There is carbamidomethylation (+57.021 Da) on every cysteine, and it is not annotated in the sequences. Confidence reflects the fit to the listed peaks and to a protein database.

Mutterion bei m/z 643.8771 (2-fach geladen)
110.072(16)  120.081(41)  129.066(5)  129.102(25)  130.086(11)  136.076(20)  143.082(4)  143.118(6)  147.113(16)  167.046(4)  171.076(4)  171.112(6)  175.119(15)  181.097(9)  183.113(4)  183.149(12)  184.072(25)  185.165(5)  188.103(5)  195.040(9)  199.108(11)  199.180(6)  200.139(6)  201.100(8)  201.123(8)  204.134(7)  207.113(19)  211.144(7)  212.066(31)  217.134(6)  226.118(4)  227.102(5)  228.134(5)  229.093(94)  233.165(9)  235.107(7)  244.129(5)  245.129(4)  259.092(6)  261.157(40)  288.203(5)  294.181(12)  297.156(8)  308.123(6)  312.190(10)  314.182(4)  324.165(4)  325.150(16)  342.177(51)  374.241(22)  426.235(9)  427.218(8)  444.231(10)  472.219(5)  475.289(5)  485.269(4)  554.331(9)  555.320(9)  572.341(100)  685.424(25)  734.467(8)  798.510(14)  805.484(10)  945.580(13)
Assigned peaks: 147.113 y1 +K, 261.157 y2 +N, 374.241 y3 +L, 475.289 y4 +T, 572.341 y5 +P, 685.424 y6 +I, 798.510 y7 +I, 945.580 y8 +F, 229.093 b2 +NN, 342.177 b3 +L, 129.102 y1-H2O, 130.086 y1-NH3, 244.129 y2-NH3, 554.331 y5-H2O, 555.320 y5-NH3, 212.066 b2-NH3, 324.165 b3-H2O, 325.150 b3-NH3, 472.219 b4-NH3, 201.100 a2, 314.182 a3, 171.112 internal PT-CO, 181.097 internal PT-H2O, 183.149 internal IP-CO, 199.108 internal PT, 200.139 internal NL-CO, 211.144 internal IP, 228.134 internal NL, 294.181 internal IPT-H2O, 312.190 internal IPT, 426.235 internal PTLN, 120.081 imm F
Peptide call: NNLFIIPTLNK, probability 0.99
Elemental formula: C60H99N15O16; Calculated mass: 1285.7394 Da; Error: +0.2 ppm; Matched intensity: 71%; Residues whose order the peaks leave open: none

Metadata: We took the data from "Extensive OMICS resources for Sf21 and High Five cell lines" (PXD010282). The study's record names Spodoptera frugiperda and Trichoplusia ni. Experimental condition: strain: Sf21; material: cells; extract: tryptic peptides, high pH reversed-phase prefractionated; method: MaxQuant Andromeda peak list, HCD FTMS. The peptides result from digestion with trypsin. Fragments with a clear isotope pattern were recalculated as singly charged ions.